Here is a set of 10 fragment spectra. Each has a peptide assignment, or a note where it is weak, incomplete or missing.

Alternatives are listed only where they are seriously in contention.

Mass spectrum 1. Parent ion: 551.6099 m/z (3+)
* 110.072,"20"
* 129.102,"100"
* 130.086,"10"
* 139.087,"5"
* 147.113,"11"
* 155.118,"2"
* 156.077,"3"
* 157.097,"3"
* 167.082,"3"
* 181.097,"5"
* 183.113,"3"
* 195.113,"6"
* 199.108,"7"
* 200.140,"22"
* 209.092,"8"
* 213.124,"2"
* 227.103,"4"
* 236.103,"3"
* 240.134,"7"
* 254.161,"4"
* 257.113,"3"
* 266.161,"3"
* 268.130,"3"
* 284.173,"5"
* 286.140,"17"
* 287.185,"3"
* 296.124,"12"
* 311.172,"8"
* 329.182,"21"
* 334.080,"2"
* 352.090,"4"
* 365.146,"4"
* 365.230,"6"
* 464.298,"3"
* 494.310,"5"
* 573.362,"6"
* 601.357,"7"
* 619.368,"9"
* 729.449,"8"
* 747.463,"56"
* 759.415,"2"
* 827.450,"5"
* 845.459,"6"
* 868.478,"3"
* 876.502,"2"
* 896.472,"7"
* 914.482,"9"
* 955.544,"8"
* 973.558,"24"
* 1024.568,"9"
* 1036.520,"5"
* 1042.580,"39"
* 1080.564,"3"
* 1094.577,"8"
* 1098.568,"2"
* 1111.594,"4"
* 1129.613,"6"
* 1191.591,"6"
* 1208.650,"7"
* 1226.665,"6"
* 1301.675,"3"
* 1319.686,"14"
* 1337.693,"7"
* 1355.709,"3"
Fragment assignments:
mz,ion
147.11,y1
284.17,y2
494.31,y4
747.46,y6
876.50,y7
973.56,y8
200.14,b2
329.18,b3
129.10,y1-18
130.09,y1-17
266.16,y2-18
955.54,y8-18
1042.58,y9-98
1129.61,y10-98
1226.67,y11-98
1355.71,y12-98
183.11,b2-17
311.17,b3-18
199.11,int EP-28
209.09,int EP-18
227.10,int EP
254.16,int PR
334.08,int PSS[+79.9663]-18
352.09,int PSS[+79.9663]
464.30,int PRPL
601.36,int PRPLH
110.07,imm H
What it could be:
  AKEPSS[+79.9663]PEPRPLHK | strong
  AKEPS[+79.9663]SPEPRPLHK | very weak
The fragments leave the site open.

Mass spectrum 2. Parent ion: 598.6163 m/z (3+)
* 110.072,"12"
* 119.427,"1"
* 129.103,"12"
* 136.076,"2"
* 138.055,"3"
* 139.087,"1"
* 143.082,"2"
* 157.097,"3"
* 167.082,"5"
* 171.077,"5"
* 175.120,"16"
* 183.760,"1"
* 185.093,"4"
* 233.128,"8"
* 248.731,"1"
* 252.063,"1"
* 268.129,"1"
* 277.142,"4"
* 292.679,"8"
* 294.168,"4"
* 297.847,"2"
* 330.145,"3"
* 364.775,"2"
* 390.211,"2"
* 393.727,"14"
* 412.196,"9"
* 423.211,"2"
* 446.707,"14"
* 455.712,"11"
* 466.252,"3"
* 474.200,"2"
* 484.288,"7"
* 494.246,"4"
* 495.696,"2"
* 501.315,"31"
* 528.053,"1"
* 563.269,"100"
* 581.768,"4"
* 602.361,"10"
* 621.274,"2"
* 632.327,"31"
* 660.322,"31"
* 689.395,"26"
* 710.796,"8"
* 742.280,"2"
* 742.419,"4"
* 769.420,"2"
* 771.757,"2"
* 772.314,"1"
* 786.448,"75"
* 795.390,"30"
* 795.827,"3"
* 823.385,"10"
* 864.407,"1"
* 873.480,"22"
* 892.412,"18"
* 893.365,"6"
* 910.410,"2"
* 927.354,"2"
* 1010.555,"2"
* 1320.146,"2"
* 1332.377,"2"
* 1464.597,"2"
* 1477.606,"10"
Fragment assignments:
mz,ion
175.12,y1
501.32,y4
602.36,y5
689.40,y6
786.45,y7
393.73,y7^2+
873.48,y8
294.17,b2
423.21,b3
494.25,b4
484.29,y4-17
292.68,y5-18^2+
769.42,y7-17
277.14,b2-17
563.27,b5-98
660.32,b6-98
823.39,b7-98
412.20,b7-98^2+
910.41,b8-98
455.71,b8-98^2+
495.70,b8-18^2+
466.25,a4
157.10,int SP-28
167.08,int SP-18
185.09,int SP
110.07,imm H
136.08,imm Y
What it could be:
  HREAS[+79.9663]PYSPSTPTKR | very strong

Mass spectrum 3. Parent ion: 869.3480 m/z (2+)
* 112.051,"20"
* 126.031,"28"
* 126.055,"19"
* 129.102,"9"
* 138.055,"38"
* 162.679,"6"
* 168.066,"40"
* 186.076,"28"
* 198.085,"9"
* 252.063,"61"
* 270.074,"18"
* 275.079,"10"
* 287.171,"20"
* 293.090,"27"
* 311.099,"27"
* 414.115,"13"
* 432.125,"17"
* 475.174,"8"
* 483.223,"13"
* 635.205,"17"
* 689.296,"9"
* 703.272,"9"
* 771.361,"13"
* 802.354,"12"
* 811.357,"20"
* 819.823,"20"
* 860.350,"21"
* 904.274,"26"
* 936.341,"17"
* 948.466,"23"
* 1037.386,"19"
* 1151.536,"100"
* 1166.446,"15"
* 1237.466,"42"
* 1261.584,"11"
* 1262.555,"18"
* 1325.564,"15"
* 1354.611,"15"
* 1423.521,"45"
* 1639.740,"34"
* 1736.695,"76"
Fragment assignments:
mz,ion
936.34,y8
1037.39,y9
1166.45,y10
1237.47,y11
1423.52,y13
802.35,b9
129.10,y1-18
287.17,y3-98
1325.56,y13-98
703.27,y13-18^2+
198.09,b3-18
483.22,b6-18
860.35,precursor-18^2+
What it could be:
  GTGVGEAETTM[+15.9949]TSDS[+79.9663]AK | moderate
  GTGVGEAETTM[+15.9949]TS[+79.9663]DSAK | very weak
The fragments leave the site open.

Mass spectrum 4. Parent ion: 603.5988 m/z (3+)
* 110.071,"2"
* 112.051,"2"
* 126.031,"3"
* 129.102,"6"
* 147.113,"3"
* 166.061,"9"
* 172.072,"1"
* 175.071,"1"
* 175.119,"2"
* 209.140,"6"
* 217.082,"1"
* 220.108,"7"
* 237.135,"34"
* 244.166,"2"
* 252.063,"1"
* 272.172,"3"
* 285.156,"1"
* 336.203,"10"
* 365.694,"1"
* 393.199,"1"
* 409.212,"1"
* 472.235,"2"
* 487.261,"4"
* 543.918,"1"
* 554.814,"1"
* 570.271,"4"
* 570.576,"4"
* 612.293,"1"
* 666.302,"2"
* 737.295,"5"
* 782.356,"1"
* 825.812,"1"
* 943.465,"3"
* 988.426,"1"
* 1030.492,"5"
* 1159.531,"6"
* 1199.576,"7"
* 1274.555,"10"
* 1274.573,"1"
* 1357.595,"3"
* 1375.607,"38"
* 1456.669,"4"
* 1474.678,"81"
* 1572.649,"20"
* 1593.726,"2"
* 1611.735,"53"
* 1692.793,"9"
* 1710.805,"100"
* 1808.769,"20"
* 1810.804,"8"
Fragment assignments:
mz,ion
175.12,y1
272.17,y2
487.26,y4
365.69,y6^2+
409.21,y7^2+
737.30,y13^2+
1572.65,y14
570.58,y15^3+
237.14,b2
336.20,b3
943.47,y9-98
472.24,y9-98^2+
1030.49,y10-98
1159.53,y11-98
1274.56,y12-98
1375.61,y13-98
1474.68,y14-98
1611.74,y15-98
209.14,a2
1808.77,precursor
217.08,int TD
110.07,imm H
What it could be:
  VHVTDESGS[+79.9663]SKDTNPR | strong
  VHVTDESGSS[+79.9663]KDTNPR | very weak
The fragments leave the site open.

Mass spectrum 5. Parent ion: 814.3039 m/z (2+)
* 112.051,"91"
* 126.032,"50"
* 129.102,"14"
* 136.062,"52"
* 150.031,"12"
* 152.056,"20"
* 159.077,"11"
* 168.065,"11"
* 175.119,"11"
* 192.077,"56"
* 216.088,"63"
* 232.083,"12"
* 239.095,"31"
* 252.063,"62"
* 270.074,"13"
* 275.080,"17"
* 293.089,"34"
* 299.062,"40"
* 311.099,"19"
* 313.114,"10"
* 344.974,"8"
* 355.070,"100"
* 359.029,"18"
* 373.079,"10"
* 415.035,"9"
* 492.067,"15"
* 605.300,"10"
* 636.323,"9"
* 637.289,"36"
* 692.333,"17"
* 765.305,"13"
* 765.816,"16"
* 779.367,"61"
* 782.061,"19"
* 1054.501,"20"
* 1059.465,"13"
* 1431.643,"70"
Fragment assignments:
mz,ion
175.12,y1
605.30,y6
692.33,y7
779.37,y8
1059.47,y10
159.08,b2
765.31,precursor-98^2+
What it could be:
  SAS[+79.9663]DQS[+79.9663]LSSSNSAAR | weak
  S[+79.9663]ASDQS[+79.9663]LSSSNSAAR | very weak
The fragments leave the site open.

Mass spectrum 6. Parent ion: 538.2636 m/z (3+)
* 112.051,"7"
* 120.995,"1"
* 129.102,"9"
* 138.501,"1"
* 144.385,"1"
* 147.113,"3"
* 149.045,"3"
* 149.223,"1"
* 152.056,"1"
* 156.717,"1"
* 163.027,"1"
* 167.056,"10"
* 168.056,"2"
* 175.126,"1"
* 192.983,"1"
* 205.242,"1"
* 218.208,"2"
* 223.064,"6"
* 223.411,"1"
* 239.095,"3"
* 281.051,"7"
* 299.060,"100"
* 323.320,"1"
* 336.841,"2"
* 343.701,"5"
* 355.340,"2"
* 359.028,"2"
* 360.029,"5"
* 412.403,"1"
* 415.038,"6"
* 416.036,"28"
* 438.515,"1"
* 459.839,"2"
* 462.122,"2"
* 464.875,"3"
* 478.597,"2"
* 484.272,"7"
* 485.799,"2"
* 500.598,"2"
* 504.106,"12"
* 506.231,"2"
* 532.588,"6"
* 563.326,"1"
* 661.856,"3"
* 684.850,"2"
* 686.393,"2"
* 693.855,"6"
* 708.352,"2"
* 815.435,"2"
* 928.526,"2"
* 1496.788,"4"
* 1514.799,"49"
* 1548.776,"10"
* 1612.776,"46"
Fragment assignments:
mz,ion
147.11,y1
686.39,y6
343.70,y6^2+
815.44,y7
928.53,y8
129.10,y1-18
693.86,y12-98^2+
684.85,b12-98^2+
532.59,precursor-17^3+
1612.78,precursor
What it could be:
  KS[+79.9663]M[+15.9949]ELLENRPTAK | strong

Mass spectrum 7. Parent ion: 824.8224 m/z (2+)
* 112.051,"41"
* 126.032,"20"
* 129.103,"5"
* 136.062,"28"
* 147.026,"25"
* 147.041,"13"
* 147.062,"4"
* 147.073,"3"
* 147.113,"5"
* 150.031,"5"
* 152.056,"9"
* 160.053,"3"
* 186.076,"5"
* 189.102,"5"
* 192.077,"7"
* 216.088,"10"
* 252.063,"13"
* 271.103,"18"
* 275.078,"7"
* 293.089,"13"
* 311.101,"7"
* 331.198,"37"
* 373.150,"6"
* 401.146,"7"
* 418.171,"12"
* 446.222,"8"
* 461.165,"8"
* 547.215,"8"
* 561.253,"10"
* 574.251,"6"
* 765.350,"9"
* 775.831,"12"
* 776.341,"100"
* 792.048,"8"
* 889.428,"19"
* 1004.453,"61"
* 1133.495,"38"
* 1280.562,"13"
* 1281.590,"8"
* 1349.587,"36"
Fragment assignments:
mz,ion
147.11,y1
331.20,y3
446.22,y4
561.25,y5
776.34,y7
889.43,y8
1004.45,y9
1133.50,y10
1280.56,y11
129.10,y1-18
1349.59,y12-18
271.10,b3-98
418.17,b4-98
547.22,b5-98
775.83,precursor-98^2+
What it could be:
  S[+79.9663]NSFEDISQDDPSK | moderate
  SNS[+79.9663]FEDISQDDPSK | very weak
The fragments leave the site open.

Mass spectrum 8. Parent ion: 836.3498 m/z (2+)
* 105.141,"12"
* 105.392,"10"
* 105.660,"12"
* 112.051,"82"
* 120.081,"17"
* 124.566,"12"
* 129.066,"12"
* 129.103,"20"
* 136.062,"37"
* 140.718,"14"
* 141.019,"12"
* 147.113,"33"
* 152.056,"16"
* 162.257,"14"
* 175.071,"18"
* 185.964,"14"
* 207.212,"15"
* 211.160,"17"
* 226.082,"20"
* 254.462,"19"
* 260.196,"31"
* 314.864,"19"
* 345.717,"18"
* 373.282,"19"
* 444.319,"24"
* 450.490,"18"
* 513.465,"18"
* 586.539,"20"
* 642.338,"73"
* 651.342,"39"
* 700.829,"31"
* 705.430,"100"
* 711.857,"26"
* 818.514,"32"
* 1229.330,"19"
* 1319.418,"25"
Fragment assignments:
mz,ion
147.11,y1
260.20,y2
373.28,y3
444.32,y4
705.43,y6
818.51,y7
175.07,b2
129.10,y1-18
120.08,imm F
What it could be:
  SSS[+79.9663]DTS[+79.9663]EINFALLK | very weak
  SSS[+79.9663]DT[+79.9663]SEINFALLK | very weak
  SSSDT[+79.9663]S[+79.9663]EINFALLK | very weak
The fragments leave the site open.

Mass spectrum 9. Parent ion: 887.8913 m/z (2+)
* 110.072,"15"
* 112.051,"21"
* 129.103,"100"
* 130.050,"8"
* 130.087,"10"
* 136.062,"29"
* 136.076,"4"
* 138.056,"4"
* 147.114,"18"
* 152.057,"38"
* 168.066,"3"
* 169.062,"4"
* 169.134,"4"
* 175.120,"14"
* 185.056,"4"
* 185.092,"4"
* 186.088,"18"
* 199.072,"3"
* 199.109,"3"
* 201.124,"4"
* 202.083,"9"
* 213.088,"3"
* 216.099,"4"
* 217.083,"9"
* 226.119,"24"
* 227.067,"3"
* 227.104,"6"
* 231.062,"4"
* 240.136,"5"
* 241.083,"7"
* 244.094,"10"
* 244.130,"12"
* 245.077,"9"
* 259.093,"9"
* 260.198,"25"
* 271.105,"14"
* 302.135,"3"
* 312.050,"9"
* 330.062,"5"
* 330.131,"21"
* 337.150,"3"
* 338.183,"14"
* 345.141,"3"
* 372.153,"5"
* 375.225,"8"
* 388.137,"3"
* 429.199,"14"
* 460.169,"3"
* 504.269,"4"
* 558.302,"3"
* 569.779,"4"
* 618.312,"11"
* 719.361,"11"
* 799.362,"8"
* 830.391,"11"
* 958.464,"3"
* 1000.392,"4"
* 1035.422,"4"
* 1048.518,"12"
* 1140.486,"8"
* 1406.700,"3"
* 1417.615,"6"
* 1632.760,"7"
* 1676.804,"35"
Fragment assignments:
mz,ion
260.20,y2
375.23,y3
504.27,y4
618.31,y5
719.36,y6
1048.52,y9
1406.70,y12
202.08,b2
185.06,b2-17
271.11,b3-98
372.15,b4-98
1417.62,b13-98
What it could be:
  SNS[+79.9663]TEKDTLTNEDKI | strong
  SNST[+79.9663]EKDTLTNEDKI | very weak
The fragments leave the site open.

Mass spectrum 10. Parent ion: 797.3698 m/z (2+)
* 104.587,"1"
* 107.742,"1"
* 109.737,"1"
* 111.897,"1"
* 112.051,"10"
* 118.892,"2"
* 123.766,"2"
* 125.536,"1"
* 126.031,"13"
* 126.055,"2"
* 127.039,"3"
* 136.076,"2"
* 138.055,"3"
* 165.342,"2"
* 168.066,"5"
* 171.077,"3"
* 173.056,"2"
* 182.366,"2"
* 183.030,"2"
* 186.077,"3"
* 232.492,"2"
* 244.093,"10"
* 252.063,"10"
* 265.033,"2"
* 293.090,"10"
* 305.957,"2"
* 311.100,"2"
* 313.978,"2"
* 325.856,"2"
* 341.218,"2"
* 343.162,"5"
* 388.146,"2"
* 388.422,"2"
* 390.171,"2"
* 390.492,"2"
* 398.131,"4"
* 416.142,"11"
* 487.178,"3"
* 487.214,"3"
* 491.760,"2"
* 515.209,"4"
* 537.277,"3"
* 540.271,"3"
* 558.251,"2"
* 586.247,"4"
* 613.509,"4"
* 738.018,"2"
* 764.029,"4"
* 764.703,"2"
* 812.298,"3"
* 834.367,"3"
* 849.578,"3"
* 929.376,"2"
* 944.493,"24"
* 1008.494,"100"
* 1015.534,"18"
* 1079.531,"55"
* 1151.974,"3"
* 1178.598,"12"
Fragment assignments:
mz,ion
537.28,y4
1008.49,y8
1079.53,y9
540.27,y9^2+
1178.60,y10
173.06,b2
416.14,b5
515.21,b6
586.25,b7
944.49,y8-64
1015.53,y9-64
398.13,b5-18
388.15,a5
487.21,a6
558.25,a7
244.09,int DGA
343.16,int DGAV
What it could be:
  GDDGAVAPQM[+15.9949]VQFSR | strong

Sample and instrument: Origin (species): Exaiptasia diaphana. The enzyme used for digestion was trypsin. Charge deconvolution was applied to those fragments whose charge was readable.